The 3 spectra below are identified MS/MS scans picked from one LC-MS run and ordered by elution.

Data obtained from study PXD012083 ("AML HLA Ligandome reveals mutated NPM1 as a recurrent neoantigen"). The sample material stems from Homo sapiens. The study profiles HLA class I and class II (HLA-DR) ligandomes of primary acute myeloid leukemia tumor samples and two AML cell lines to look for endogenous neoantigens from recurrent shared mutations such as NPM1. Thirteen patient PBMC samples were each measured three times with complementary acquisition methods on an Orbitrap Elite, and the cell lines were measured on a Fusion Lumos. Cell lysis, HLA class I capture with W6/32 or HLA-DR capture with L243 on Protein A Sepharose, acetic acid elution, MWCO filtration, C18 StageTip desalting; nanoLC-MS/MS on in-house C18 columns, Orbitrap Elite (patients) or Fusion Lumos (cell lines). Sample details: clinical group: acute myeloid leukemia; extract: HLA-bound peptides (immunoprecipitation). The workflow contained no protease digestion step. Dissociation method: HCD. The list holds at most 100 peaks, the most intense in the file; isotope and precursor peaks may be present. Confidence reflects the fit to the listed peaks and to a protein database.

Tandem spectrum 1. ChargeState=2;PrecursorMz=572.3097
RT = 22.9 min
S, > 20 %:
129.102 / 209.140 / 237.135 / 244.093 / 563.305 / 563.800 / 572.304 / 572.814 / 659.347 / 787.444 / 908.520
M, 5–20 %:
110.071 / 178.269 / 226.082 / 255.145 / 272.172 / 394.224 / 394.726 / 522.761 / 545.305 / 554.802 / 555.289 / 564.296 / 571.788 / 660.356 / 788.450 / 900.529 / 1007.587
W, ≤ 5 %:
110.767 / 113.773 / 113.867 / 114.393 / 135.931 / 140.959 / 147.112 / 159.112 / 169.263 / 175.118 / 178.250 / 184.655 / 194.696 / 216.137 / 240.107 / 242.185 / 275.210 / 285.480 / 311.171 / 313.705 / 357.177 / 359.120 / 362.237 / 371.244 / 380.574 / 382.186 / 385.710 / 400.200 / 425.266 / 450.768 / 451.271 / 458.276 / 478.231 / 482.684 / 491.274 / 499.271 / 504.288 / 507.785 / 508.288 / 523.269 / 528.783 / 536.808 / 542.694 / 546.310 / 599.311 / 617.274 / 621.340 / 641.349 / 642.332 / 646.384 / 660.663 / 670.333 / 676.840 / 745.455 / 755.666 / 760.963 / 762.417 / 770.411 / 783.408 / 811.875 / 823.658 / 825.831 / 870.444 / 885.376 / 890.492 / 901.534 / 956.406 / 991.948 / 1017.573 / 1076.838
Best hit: ENIKNSSVPR
Assignment confidence: 99%
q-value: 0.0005
Fragment ions: 175.118 y1 | 272.172 y2 | 371.244 y3 | 458.276 y4 | 545.305 y5 | 659.347 y6 | 787.444 y7 | 394.224 y7 2+ | 900.529 y8 | 450.768 y8 2+ | 507.785 y9 2+ | 244.093 b2 | 357.177 b3 | 599.311 b5 | 255.145 y2-NH3 | 770.411 y7-NH3 | 385.710 y7-NH3 2+ | 499.271 y9-NH3 2+ | 226.082 b2-H2O | 563.305 parent-H2O 2+ | 242.185 IK internal | 394.726 y7 2+ iso1 | 451.271 y8 2+ iso1 | 546.310 y5 iso1 | 660.356 y6 iso1 | 788.450 y7 iso1 | 901.534 y8 iso1
Probable second peptide in the scan: HVYVGNISKK, charge 2, m/z 572.83; its peaks: 147.112 y1 | 237.135 b2 | 275.210 y2 | 362.237 y3 | 400.200 b3 | 670.333 b6 | 745.455 y7 | 870.444 b8 | 908.520 y8 | 1007.587 y9

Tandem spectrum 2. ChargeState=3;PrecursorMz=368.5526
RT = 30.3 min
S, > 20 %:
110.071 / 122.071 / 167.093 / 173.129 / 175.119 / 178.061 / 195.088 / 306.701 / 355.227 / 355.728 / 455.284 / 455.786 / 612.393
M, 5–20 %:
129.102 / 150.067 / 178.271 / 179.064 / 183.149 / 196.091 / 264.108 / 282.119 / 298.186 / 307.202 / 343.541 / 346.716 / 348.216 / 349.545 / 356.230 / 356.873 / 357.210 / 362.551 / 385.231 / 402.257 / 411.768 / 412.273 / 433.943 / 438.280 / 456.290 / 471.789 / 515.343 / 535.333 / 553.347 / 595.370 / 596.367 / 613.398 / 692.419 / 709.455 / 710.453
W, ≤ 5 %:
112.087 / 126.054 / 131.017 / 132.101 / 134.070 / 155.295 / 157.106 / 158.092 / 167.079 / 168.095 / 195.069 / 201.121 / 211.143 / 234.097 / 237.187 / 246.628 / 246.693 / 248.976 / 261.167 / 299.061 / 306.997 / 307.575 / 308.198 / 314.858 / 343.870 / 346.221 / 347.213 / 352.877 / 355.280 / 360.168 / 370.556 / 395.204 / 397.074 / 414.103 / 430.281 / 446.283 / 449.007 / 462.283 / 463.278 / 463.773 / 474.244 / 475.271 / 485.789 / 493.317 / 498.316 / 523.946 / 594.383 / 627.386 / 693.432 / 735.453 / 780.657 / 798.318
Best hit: GHSLPPIARR
Assignment confidence: 99%
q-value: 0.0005
Fragment ions: 175.119 y1 | 402.257 y3 | 515.343 y4 | 612.393 y5 | 306.701 y5 2+ | 355.227 y6 2+ | 411.768 y7 2+ | 455.284 y8 2+ | 349.545 y9 3+ | 195.088 b2 | 282.119 b3 | 395.204 b4 | 158.092 y1-NH3 | 385.231 y3-NH3 | 498.316 y4-NH3 | 595.370 y5-NH3 | 298.186 y5-NH3 2+ | 692.419 y6-NH3 | 346.716 y6-NH3 2+ | 446.283 y8-H2O 2+ | 264.108 b3-H2O | 474.244 b5-H2O | 167.093 a2 | 362.551 parent-H2O 3+ | 183.149 LP-CO internal | 211.143 LP internal | 308.198 LPP internal | 438.280 PIAR internal | 535.333 PPIAR internal | 110.071 Imm-H | 112.087 Imm-R-NH3 | 168.095 a2 iso1 | 196.091 b2 iso1 | 307.202 y5 2+ iso1 | 355.728 y6 2+ iso1 | 356.230 y6 2+ iso2 | 412.273 y7 2+ iso1 | 455.786 y8 2+ iso1 | 456.290 y8 2+ iso2 | 613.398 y5 iso1

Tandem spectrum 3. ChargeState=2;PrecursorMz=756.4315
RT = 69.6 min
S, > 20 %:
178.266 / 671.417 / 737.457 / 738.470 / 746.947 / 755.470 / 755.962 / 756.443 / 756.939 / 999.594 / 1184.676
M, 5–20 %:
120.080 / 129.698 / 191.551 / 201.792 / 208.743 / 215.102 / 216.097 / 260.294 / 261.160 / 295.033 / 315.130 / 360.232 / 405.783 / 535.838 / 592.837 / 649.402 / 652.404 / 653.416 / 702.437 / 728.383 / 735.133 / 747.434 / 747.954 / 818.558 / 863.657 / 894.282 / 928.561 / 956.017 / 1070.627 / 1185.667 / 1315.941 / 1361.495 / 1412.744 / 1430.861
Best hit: DVINAAEKLQVVGR
Assignment confidence: 90%
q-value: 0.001
Fragment ions: 671.417 y6 | 928.561 y8 | 999.594 y9 | 1070.627 y10 | 1184.676 y11 | 592.837 y11 2+ | 215.102 b2 | 747.434 parent-H2O 2+